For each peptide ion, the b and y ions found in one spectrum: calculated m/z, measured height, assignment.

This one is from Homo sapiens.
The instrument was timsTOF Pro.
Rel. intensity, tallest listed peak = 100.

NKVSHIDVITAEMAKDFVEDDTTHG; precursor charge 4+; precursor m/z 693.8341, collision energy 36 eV
1334.586, 31 (y12); 1263.549, 8 (y11); 1135.454, 51 (y10); 1020.427, 70 (y9);
1006.568, 46 (b9); 989.957, 42 (y18²⁺); 893.484, 100 (b8); 883.881, 46 (y16²⁺);
876.951, 77 (b16²⁺); 873.358, 43 (y8); 797.838, 65 (y14²⁺); 794.416, 65 (b7);
774.290, 53 (y7); 679.389, 66 (b6); 632.278, 48 (y11²⁺); 566.305, 58 (b5);
530.221, 55 (y5); 447.246, 88 (b8²⁺); 429.246, 41 (b4); 397.711, 45 (b7²⁺);
323.127, 91 (y6²⁺); 213.098, 55 (y2)

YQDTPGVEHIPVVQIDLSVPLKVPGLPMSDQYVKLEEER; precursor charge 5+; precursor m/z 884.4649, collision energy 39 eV
1371.723, 43 (y24²⁺); 1164.617, 46 (y20²⁺); 1140.532, 50 (b10); 1094.568, 86 (b20²⁺);
945.967, 85 (y16²⁺); 890.389, 52 (b8); 812.388, 72 (y13²⁺); 803.426, 45 (y6);
761.346, 25 (b7); 675.331, 49 (y5); 597.312, 100 (y9²⁺); 514.228, 92 (b9²⁺);
508.204, 50 (b4); 433.204, 49 (y3); 407.156, 43 (b3); 402.217, 59 (y6²⁺);
304.162, 91 (y2)

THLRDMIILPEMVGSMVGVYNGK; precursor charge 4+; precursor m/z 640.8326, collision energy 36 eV
1319.714, 63 (b11); 1093.619, 45 (b9); 980.535, 23 (b8); 867.451, 50 (b7);
867.439, 18 (y8); 754.366, 30 (b6); 725.881, 41 (b12²⁺); 660.361, 54 (b11²⁺);
623.326, 30 (b5); 595.839, 68 (b10²⁺); 547.313, 74 (b9²⁺); 490.771, 51 (b8²⁺);
434.229, 58 (b7²⁺); 377.687, 100 (b6²⁺); 319.169, 42 (y6²⁺)

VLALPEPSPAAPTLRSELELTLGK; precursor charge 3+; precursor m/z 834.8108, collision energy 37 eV
1145.636, 57 (y22²⁺); 1053.576, 100 (y20²⁺); 940.528, 80 (y18²⁺); 531.350, 26 (y5);
284.197, 42 (b3)

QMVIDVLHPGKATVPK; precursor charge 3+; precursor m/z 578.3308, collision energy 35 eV
1047.631, 24 (y10); 797.488, 36 (y8); 700.435, 60 (y7); 687.909, 64 (y13²⁺);
643.414, 46 (y6); 631.367, 87 (y12²⁺); 244.166, 100 (y2)

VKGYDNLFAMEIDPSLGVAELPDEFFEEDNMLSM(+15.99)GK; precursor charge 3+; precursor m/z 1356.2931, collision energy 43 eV
1592.661, 45 (y13); 1400.141, 54 (y25²⁺); 1343.599, 18 (y24²⁺); 1286.085, 42 (y23²⁺);
1075.527, 100 (b20²⁺); 959.416, 60 (y16²⁺); 902.874, 67 (y15²⁺); 897.443, 81 (b16²⁺);
677.325, 52 (b6); 563.282, 15 (b5); 551.286, 15 (y5); 438.202, 55 (y4);
351.170, 92 (y3)

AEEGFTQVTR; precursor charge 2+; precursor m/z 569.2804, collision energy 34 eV
1066.516, 31 (y9); 937.474, 100 (y8); 808.431, 60 (y7); 751.410, 6 (y6);
604.341, 47 (y5); 503.294, 6 (y4); 375.235, 63 (y3); 201.087, 80 (b2)